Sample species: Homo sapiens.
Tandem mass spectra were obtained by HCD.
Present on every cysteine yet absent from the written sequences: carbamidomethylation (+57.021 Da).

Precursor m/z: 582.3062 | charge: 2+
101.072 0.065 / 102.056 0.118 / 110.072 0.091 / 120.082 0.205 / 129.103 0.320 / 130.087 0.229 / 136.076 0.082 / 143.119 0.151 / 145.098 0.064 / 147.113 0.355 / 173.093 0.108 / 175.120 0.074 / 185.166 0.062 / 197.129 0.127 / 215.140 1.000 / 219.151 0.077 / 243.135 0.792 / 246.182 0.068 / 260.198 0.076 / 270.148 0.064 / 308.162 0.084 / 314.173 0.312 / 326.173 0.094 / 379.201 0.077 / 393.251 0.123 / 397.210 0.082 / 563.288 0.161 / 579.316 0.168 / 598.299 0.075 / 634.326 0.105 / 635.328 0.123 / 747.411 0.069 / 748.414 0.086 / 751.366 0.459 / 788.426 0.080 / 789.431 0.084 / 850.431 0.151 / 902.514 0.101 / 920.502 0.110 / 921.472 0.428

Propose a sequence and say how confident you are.
LEAVGDGEFVK
Estimated confidence: 99%

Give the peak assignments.
102.056 = imm(E); 120.082 = imm(F); 129.103 = y1-H2O; 130.087 = y1-NH3; 147.113 = y1; 215.140 = a2; 243.135 = b2; 246.182 = y2; 314.173 = b3; 393.251 = y3; 579.316 = y5; 751.366 = y7; 850.431 = y8; 921.472 = y9

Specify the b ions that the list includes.
b2 and b3.

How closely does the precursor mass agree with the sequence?
Using the theoretical m/z of 582.3008, one obtains an error of +9.3 ppm.

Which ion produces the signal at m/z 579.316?
The signal at m/z 579.316 corresponds to y5, namely the last 5 residues (GEFVK), charge 1+.

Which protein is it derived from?
Phosphoenolpyruvate carboxykinase, cytosolic [GTP] (PCK1, P35558), residues 181 to 191.